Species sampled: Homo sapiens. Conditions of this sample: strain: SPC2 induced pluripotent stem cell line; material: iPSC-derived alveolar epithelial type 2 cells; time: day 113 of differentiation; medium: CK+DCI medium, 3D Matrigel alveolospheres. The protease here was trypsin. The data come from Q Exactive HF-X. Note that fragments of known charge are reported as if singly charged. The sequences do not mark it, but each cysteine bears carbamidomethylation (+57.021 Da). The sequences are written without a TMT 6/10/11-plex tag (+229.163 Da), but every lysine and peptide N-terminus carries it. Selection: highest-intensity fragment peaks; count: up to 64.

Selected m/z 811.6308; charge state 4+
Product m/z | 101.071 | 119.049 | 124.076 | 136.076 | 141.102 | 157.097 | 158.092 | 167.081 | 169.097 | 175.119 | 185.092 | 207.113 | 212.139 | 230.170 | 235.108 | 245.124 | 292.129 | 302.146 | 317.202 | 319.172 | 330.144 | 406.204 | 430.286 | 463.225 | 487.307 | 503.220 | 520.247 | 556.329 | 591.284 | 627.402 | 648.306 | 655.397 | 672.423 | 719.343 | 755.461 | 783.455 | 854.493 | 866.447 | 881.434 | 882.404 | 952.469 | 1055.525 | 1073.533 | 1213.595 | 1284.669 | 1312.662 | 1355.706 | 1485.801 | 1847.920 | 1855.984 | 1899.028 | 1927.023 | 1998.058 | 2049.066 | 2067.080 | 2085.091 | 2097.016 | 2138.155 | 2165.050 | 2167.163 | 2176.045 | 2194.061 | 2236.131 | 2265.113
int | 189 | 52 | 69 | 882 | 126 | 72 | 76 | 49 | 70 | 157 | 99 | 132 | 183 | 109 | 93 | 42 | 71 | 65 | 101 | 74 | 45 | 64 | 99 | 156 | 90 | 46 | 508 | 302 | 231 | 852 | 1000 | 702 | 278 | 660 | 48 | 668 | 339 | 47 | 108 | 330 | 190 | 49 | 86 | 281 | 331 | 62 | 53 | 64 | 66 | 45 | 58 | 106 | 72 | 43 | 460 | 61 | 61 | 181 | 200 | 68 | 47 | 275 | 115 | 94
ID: SLGS[+79.9663]VQAPSYGARPVSSAAS[+79.9663]VYAGAGGSGSR
Reliability: good
Chemical formula: C128[13C]4H214N39[15N]O51P2; Calculated mass: 3242.4961 Da; Precursor mass error: -0.6 ppm; Share of listed intensity explained: 71%; Bond coverage: 14 of 30; From protein: Keratin, type I cytoskeletal 18 (KRT18, P05783)
Peak identities: 101.071 [Q immonium]; 136.076 [Y immonium]; 141.102 [int. AP-CO]; 157.097 [int. PS-CO]; 158.092 [y1-NH3]; 167.081 [int. PS-H2O]; 169.097 [int. AP]; 175.119 [y1]; 185.092 [int. PS]; 207.113 [int. YA-CO]; 230.170 [cleaved tag]; 235.108 [int. YA]; 245.124 [y2-NH3]; 292.129 [int. YGA]; 302.146 [y3-NH3]; 317.202 [b1]; 319.172 [y3]; 406.204 [y4]; 430.286 [b2]; 463.225 [y5]; 487.307 [b3]; 503.220 [y6-NH3]; 520.247 [y6]; 556.329 [b4-H3PO4]; 591.284 [y7]; 648.306 [y8]; 655.397 [b5-H3PO4]; 719.343 [y9]; 783.455 [b6-H3PO4]; 854.493 [b7-H3PO4]; 881.434 [b6]; 882.404 [y10]; 952.469 [b7]; 1485.801 [b13-H3PO4]; 1855.984 [b17-H3PO4]; 1927.023 [b18-H3PO4]; 1998.058 [b19-H3PO4]; 2097.016 [y23-H3PO4]; 2165.050 [b20-H3PO4]; 2194.061 [y24-H3PO4]; 2265.113 [y25-H3PO4]